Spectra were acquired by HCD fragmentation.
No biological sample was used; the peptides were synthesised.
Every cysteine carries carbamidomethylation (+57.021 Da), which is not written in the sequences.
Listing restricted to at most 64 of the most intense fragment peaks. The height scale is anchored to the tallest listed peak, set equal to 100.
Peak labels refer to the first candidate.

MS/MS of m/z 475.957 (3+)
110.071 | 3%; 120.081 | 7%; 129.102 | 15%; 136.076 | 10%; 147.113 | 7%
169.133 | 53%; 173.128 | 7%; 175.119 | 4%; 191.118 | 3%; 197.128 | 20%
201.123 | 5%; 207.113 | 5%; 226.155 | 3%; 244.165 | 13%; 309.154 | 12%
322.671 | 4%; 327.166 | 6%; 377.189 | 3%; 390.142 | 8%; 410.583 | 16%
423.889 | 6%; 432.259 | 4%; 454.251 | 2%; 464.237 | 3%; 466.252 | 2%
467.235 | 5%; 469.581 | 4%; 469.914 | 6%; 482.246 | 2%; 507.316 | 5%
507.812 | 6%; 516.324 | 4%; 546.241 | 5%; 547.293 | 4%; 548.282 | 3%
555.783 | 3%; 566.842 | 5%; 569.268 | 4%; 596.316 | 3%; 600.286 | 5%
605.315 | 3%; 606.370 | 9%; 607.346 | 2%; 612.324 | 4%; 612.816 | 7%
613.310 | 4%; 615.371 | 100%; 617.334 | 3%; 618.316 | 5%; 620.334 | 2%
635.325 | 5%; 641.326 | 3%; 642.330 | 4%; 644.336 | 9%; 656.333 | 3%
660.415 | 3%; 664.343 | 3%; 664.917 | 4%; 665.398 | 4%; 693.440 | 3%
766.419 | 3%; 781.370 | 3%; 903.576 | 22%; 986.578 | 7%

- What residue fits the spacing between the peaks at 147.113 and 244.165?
  The gap is 97.052, which matches proline (P), residue mass 97.053.

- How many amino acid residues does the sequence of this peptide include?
  The peptide is 13 residues long.

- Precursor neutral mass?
  1424.849 Da, where the mass equals 3 times (m/z − 1.00728).

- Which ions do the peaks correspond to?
  147.113 = y1; 244.165 = y2; 191.118 = y3^2+; 693.440 = y6; 903.576 = y8; 516.324 = y9^2+; 566.842 = y10^2+; 615.371 = y11^2+; 410.583 = y11^3+; 197.128 = b2; 620.334 = b6; 129.102 = y1-18; 226.155 = y2-18; 507.812 = y9-17^2+; 606.370 = y11-18^2+; 169.133 = a2; 309.154 = internal-PTQ-18; 327.166 = internal-PTQ; 660.415 = internal-PLLKAH; 110.071 = imm. H

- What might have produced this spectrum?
  PVPTQPLLKAHPK
Confidence: 0.99